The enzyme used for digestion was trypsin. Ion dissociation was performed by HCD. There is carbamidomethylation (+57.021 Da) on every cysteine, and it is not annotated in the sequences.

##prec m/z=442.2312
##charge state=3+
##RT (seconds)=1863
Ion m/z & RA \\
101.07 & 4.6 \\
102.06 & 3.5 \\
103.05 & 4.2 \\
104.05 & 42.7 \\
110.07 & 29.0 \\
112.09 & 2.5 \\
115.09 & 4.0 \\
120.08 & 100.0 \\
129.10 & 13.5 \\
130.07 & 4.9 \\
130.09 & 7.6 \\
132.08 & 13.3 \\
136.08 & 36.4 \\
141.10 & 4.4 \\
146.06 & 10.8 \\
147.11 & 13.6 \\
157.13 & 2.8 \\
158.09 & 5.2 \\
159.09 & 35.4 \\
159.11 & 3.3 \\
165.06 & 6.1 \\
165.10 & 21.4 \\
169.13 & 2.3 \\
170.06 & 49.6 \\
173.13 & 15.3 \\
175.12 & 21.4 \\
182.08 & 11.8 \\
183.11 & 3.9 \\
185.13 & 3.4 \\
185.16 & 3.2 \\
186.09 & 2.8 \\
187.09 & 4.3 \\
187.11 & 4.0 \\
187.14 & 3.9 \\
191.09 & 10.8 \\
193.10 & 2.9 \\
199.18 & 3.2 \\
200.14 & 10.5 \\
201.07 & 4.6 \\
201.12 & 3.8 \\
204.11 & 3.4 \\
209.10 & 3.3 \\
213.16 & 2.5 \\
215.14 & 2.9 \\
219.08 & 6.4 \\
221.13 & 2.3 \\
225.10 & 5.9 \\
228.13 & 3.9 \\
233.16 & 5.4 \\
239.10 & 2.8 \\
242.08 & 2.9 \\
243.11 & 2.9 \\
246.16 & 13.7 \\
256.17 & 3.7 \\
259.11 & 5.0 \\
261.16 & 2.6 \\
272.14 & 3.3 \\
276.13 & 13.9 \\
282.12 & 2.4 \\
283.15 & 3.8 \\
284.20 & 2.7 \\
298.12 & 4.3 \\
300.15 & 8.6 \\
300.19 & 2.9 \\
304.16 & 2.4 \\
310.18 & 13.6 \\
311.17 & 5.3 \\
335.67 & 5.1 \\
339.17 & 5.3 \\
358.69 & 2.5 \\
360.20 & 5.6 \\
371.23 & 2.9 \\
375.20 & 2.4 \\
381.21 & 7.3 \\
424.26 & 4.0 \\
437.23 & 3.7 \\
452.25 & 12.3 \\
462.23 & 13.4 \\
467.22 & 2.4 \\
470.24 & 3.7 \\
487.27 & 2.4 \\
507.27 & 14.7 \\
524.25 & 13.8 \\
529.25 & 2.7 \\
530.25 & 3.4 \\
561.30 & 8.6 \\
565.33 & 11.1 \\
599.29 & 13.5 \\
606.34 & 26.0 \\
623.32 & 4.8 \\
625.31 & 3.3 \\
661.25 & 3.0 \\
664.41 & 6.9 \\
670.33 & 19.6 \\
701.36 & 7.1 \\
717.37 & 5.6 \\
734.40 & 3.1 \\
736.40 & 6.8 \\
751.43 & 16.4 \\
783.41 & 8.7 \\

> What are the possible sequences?
WQNLLAHSEAR - confident

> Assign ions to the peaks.
175.12: y1; 246.16: y2; 375.20: y3; 462.23: y4; 599.29: y5; 300.15: y5 2+; 670.33: y6; 335.67: y6 2+; 783.41: y7; 158.09: y1-NH3; 561.30: y10-NH3 2+; 298.12: b2-NH3; 101.07: immonium Q; 102.06: immonium E; 110.07: immonium H; 112.09: immonium R-NH3; 159.09: immonium W
Further peaks fit a co-eluting peptide: MSVLAAYK [z=2] - 147.11: y1; 219.08: b2; 310.18: y2; 381.21: y3; 452.25: y4; 565.33: y5; 664.41: y6; 751.43: y7